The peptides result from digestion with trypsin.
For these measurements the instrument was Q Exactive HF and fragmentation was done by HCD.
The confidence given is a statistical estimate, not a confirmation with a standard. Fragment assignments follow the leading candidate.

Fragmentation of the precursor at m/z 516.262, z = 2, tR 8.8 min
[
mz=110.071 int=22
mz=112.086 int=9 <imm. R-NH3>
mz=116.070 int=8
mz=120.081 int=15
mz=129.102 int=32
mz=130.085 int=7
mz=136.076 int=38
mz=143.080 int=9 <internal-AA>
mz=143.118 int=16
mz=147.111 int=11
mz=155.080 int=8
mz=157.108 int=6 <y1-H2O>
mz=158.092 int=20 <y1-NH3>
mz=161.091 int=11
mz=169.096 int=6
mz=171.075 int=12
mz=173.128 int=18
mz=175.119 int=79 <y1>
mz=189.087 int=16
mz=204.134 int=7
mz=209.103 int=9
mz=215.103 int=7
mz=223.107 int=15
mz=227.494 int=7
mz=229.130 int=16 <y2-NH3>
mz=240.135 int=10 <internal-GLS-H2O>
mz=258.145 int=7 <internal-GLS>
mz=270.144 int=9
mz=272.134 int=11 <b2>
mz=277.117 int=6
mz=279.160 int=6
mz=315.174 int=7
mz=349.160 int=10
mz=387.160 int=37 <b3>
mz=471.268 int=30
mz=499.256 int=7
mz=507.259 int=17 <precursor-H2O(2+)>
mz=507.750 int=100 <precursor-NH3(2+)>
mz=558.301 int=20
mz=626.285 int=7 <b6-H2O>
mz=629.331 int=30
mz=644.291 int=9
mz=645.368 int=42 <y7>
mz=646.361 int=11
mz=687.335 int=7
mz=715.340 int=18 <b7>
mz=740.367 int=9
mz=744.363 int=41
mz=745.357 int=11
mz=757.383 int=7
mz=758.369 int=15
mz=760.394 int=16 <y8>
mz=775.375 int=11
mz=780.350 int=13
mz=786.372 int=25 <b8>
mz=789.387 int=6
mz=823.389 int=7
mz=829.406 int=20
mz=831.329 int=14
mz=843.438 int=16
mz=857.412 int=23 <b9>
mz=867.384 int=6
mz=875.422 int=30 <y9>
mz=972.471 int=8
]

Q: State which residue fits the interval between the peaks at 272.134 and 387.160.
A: The difference is 115.026, which corresponds to aspartate (D), residue mass 115.027.

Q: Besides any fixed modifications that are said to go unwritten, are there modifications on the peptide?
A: No, none.

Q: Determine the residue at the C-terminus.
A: R = arginine.

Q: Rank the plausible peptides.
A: RDDGLSAAAR
How sure: firm, 99%
Close rivals: none

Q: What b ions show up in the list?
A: b2, b3, b7, b8 and b9.

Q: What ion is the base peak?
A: m/z 507.750: precursor-NH3(2+), the whole peptide after loss of ammonia.

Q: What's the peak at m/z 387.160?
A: At m/z 387.160: b3, corresponding to the first 3 residues (RDD), charge 1+.